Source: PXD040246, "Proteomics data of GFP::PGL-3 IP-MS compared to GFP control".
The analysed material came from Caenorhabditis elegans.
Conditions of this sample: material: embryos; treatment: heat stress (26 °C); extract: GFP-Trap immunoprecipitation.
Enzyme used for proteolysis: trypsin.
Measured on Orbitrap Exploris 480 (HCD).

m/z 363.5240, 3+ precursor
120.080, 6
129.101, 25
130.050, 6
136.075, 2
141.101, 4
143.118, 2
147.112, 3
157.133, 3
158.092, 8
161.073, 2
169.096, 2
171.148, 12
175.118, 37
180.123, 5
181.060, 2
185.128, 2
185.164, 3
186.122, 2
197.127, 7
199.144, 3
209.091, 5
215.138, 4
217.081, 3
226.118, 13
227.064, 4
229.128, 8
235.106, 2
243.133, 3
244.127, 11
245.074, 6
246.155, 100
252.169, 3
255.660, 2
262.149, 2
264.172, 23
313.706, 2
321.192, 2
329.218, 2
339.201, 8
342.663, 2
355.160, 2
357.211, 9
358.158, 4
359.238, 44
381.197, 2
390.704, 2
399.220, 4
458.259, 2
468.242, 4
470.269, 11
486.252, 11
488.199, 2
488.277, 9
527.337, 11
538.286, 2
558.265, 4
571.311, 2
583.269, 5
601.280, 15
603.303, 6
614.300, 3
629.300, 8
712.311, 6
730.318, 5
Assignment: DKLEDEIAR (prob. 0.99)
Chemical formula: C45H77N13O18; Monoisotopic mass: 1087.5510 Da; Intensity explained: 68%; Backbone bonds with an ion: 7 of 8; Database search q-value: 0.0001; Protein's organism: Caenorhabditis elegans; Order not shown by the fragments: D1-K2
Ions assigned:
mz,ion
157.133,IA-CO internal
158.092,y1-NH3+
175.118,y1+
180.123,y3++
185.128,IA internal
215.138,LE-CO internal
217.081,ED-CO internal
226.118,b2-H2O+
227.064,ED-H2O internal
229.128,y2-NH3+
243.133,LE internal
244.127,b2+
245.074,ED internal
246.155,y2+
329.218,a3+
339.201,b3-H2O+
357.211,b3+
358.158,LED internal
359.238,y3+
458.259,a4+
468.242,b4-H2O+
470.269,y4-H2O+
486.252,b4+
488.277,y4+
583.269,b5-H2O+
601.280,b5+
603.303,y5+
712.311,b6-H2O+
730.318,b6+